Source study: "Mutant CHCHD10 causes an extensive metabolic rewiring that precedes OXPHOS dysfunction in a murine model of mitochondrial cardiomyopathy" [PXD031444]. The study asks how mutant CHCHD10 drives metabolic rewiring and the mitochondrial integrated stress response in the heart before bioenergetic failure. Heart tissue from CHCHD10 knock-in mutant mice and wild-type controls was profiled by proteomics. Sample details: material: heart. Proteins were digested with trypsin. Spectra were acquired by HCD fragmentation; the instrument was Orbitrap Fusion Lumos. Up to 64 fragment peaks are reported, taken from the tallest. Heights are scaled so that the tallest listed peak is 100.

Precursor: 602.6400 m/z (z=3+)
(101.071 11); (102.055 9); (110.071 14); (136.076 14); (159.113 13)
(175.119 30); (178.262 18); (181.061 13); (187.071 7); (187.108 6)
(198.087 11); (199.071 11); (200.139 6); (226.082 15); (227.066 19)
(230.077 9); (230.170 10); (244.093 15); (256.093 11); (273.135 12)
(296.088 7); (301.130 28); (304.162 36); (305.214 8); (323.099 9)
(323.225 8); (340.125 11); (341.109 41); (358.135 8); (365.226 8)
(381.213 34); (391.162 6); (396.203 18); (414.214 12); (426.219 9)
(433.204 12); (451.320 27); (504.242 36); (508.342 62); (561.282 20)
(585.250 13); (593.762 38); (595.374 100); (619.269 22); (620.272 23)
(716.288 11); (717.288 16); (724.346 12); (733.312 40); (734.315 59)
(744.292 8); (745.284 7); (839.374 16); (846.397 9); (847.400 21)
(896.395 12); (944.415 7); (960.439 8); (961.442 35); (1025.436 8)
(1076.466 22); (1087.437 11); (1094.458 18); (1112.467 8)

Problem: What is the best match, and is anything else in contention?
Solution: HYLFYDGESVSGK[TMTpro] (very high, 99%)

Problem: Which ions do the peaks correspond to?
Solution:
- 102.06: imm(E)
- 110.07: imm(H)
- 136.08: imm(Y)
- 273.14: a2
- 301.13: b2
- 305.21: cleaved tag
- 396.20: b3-H2O
- 414.21: b3
- 451.32: y1
- 508.34: y2
- 561.28: b4
- 595.37: y3
- 724.35: b5
- 839.37: b6
- 896.40: b7
- 1025.44: b8
- 1094.46: b9-H2O
- 1112.47: b9

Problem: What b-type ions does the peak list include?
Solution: b2, b3, b4, b5, b6, b7, b8 and b9.

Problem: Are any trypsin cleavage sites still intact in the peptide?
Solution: No site was missed.

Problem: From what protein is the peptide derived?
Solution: Vacuolar protein sorting-associated protein 26A (Vps26a, P40336), residues 39 to 51.